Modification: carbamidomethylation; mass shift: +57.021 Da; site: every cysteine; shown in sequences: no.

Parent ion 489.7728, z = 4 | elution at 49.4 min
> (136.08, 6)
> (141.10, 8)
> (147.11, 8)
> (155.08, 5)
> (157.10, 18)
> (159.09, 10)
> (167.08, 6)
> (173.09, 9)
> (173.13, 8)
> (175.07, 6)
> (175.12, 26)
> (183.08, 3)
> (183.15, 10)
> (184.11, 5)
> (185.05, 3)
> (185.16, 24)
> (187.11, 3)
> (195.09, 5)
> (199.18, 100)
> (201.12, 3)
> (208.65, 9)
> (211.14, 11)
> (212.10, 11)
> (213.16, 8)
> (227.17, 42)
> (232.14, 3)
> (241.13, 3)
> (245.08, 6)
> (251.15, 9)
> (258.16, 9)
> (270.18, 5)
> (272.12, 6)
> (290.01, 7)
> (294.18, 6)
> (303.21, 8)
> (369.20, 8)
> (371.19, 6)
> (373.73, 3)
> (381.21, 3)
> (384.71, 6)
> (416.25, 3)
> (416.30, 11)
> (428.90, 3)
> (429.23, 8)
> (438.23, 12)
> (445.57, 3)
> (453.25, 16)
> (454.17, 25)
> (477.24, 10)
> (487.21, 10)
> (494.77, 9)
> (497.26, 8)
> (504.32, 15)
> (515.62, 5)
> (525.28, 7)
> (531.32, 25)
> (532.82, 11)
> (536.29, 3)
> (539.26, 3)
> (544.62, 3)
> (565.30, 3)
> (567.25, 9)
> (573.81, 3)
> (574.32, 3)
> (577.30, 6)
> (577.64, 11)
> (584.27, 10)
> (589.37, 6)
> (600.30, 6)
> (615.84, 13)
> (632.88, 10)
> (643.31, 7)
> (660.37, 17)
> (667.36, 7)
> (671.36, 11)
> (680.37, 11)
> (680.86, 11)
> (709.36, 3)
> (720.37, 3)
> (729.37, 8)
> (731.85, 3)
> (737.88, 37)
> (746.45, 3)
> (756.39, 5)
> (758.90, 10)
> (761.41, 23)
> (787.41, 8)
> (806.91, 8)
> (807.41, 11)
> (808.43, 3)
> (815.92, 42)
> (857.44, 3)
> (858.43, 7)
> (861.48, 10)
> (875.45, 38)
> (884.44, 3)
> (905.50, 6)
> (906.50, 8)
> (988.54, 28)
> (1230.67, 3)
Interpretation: LLVGVDEK(+114.04)LNTEDIKR
Match confidence: confident
Mods: a diglycine remnant of ubiquitin on K8
Chemical formula: C84H146N24O29
Mass error: -3.4 ppm
Matched intensity: 61%
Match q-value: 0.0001
Protein match: ATP-citrate synthase (Acly, Q91V92)
Position in protein: 152-167
Residues whose order the peaks leave open: none
Fragment matches:
y1+ 175.12
y2+ 303.21
y3+ 416.30
y3++ 208.65
y4+ 531.32
y5+ 660.37
y6+ 761.41
y6++ 381.21
y7+ 875.45
y7++ 438.23
y8+ 988.54
y8++ 494.77
y9+ 1230.67
y9++ 615.84
y10++ 680.37
y11++ 737.88
y12++ 787.41
y12+++ 525.28
y13++ 815.92
y14+++ 577.30
b2+ 227.17
y7-H2O+ 857.44
y7-NH3+ 858.43
y7-H2O++ 429.23
y10-H2O++ 671.36
y11-NH3++ 729.37
y13-H2O++ 806.91
y13-NH3++ 807.41
a2+ 199.18
int. VG 157.10
int. LV-CO 185.16
int. LV 213.16
int. DE 245.08
int. LVG 270.18
int. GVD 272.12
int. VGVD 371.19
int. DEK(+114.04) 487.21
int. DEK(+114.04)L 600.30
y14+++ M+1 577.64

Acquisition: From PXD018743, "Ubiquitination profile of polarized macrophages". Derived from Mus musculus. Conditions of this sample: material: macrophages; treatment: interleukin-4; extract: K-ε-GG ubiquitin remnant peptide enrichment. For digestion, trypsin was used. Mass spectrometer Q Exactive, fragmentation HCD.